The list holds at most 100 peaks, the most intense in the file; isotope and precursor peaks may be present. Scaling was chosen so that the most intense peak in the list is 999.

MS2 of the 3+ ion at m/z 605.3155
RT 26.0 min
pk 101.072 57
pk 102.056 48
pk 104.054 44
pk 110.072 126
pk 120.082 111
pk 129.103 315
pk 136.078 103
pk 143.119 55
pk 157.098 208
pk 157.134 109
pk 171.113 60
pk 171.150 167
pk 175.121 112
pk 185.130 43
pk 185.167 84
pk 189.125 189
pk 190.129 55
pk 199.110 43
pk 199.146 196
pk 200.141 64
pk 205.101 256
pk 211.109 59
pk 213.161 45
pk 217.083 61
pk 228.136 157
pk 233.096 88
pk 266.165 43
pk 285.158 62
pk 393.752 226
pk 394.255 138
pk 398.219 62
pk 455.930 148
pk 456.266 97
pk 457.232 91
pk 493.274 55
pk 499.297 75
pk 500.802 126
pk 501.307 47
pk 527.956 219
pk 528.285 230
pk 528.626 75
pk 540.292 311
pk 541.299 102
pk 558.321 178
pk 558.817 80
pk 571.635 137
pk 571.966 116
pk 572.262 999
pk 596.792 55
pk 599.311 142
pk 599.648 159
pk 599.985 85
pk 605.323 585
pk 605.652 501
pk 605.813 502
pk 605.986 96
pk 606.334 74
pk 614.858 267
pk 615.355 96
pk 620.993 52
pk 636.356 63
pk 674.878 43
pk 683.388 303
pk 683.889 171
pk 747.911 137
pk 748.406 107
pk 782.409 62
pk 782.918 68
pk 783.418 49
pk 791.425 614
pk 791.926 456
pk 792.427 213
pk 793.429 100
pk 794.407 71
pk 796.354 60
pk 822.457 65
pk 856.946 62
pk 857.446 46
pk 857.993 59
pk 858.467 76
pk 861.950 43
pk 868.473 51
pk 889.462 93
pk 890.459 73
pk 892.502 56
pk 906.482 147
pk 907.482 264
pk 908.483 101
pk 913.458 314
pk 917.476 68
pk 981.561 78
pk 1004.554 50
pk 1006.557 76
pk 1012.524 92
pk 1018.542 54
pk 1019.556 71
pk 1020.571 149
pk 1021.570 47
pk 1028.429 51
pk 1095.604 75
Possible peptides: {"TMSEHIDVDVSGVLRR": 0.99}
Modifications: none
Chemical formula: C75H128N24O26S
Theoretical neutral mass: 1812.9152 Da
Matched intensity: 34%
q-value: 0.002
Protein: (2R)-sulfolactate sulfo-lyase subunit beta (SAMN02745219_00775, A0A1M6CVZ7)
Position in protein: 329-344
Termini: one end was not made by the enzyme
Stretches of unproven order: I6-D7, V8-D9, V10-R15
Assigned peaks: 791.425 is y14²⁺, 791.926 is y14²⁺ 13C, 683.388 is y12²⁺, 614.858 is y11²⁺, 205.101 is a2, 393.752 is y7²⁺, 527.956 is y14³⁺, 792.427 is y14²⁺ 13C2, 683.889 is y12²⁺ 13C, 599.648 is parent-H2O³⁺ 13C, 599.311 is parent-H2O³⁺, 394.255 is y7²⁺ 13C, 747.911 is y13²⁺, 571.635 is y15³⁺, 500.802 is y9²⁺, 110.072 is imm H, 571.966 is y15³⁺ 13C, 175.121 is y1, 748.406 is y13²⁺ 13C, 615.355 is y11²⁺ 13C, 233.096 is b2, 599.985 is parent-H2O³⁺ 13C2, 782.918 is y14-NH3²⁺, 856.946 is y15²⁺, 783.418 is y14-NH3²⁺ 13C, 102.056 is imm E, 501.307 is y9²⁺ 13C, 857.446 is y15²⁺ 13C, 104.054 is imm M, 674.878 is y12-NH3²⁺

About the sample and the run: Source organism: Desulfofundulus sp. TPOSR. Recorded for this sample: strain: TPOSR (DSM 110707); genome: GCF_011393055.1; material: cells; treatment: methanol (20 mM) as electron donor; time: mid-exponential phase. Peptides were produced with trypsin as the protease. Setup: Orbitrap Exploris 480, HCD.